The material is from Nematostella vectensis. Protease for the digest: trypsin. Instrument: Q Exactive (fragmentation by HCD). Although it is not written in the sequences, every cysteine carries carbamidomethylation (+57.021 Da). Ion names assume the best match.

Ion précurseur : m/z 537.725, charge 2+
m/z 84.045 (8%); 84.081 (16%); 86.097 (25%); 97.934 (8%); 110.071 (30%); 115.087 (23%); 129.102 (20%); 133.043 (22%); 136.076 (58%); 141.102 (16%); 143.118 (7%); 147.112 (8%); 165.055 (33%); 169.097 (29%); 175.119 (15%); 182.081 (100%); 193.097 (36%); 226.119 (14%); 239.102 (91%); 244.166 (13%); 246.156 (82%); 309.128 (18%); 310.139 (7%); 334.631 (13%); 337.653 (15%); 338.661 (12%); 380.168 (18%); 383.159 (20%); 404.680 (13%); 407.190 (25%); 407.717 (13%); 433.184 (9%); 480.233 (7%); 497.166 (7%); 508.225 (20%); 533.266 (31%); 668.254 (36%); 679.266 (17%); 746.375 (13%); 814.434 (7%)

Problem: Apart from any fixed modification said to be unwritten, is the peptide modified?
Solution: No reportable modification.

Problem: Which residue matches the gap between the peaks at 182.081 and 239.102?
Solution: The step is 57.021; glycine (G) has residue mass 57.021 and matches it.

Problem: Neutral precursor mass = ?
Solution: Evaluating 2 × (m/z − 1.00728) gives 1073.435 Da.

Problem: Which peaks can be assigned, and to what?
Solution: 84.045 Imm-Q-NH3, 110.071 Imm-H, 133.043 Imm-C(cam), 136.076 Imm-Y, 141.102 PA-CO internal, 169.097 PA internal, 182.081 y_1, 226.119 PAG internal, 239.102 y_2, 309.128 b_3, 310.139 y_3, 334.631 b_6++, 380.168 b_4, 383.159 b_7++, 407.190 y_4, 480.233 a_5, 508.225 b_5, 668.254 b_6

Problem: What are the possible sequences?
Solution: GNHAQCPAGY
Conf.: secure